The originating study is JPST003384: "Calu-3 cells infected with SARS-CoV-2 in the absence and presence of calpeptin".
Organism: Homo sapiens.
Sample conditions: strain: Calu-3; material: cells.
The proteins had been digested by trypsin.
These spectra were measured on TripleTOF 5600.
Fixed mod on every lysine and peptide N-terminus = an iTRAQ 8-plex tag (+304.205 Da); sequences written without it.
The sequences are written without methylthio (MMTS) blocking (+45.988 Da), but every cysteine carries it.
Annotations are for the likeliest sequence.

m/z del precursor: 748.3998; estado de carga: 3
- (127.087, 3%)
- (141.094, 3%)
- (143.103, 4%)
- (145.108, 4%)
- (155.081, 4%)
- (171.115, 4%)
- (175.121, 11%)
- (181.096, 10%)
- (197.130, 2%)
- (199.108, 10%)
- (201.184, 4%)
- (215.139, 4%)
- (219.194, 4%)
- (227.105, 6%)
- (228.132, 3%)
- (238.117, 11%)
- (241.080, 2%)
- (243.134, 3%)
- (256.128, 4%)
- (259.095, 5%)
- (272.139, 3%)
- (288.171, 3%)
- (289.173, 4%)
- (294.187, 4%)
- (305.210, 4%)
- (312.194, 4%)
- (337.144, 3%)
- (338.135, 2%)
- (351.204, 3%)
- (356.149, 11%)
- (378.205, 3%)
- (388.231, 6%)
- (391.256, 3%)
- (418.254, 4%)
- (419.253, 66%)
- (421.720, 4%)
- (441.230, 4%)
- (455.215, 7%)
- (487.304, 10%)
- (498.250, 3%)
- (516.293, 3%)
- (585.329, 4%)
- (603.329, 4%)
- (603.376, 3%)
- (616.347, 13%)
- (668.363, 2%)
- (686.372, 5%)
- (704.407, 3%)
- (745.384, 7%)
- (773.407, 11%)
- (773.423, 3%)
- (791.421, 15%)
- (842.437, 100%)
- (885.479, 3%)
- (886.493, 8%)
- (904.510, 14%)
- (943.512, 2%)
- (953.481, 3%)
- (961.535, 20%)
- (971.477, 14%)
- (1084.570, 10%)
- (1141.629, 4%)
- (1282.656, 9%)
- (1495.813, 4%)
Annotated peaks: y1 +R at 175.121 | y3 +VN at 388.231 | y4 +V at 487.304 | y5 +E at 616.347 | y6 +E at 745.384 | y7 +P at 842.437 | y7++ at 421.720 | y8 +E at 971.477 | y9 +L at 1084.570 | y11 +PT at 1282.656 | b1 +N at 419.253 | b3 +PS at 603.329 | b5 +TS at 791.421 | b6 +L at 904.510 | b7 +G at 961.535 | y2-NH3 at 272.139 | y8-H2O at 953.481 | b3-H2O at 585.329 | b4-H2O at 686.372 | b5-H2O at 773.407 | b6-H2O at 886.493 | b7-H2O at 943.512 | b9-H2O at 1141.629 | a1 at 391.256 | int. GP-CO at 127.087 | int. GP at 155.081 | int. LG at 171.115 | int. PT-H2O at 181.096 | int. TL-H2O at 197.130 | int. PT at 199.108 | int. TL at 215.139 | int. EP at 227.105 | int. GPT-H2O at 238.117 | int. EE-H2O at 241.080 | int. LE at 243.134 | int. GPT at 256.128 | int. EE at 259.095 | int. PTL at 312.194 | int. PEEV at 455.215 | cleaved tag at 305.210
Assignment: NPSTSLGPTLEPEEVVNR
Conf.: 0.99
Competing matches: none
Modified residues: only the fixed ones
Theoretical neutral mass: 2242.1748 Da
Bond coverage: 13 of 17
Protein match: Estradiol 17-beta-dehydrogenase 11 (HSD17B11, Q8NBQ5)
Taxon: Homo sapiens
Precursor neutral mass: 2242.178 Da
Stretches of unproven order: P2-S3, T4-S5, P8-T9, V16-N17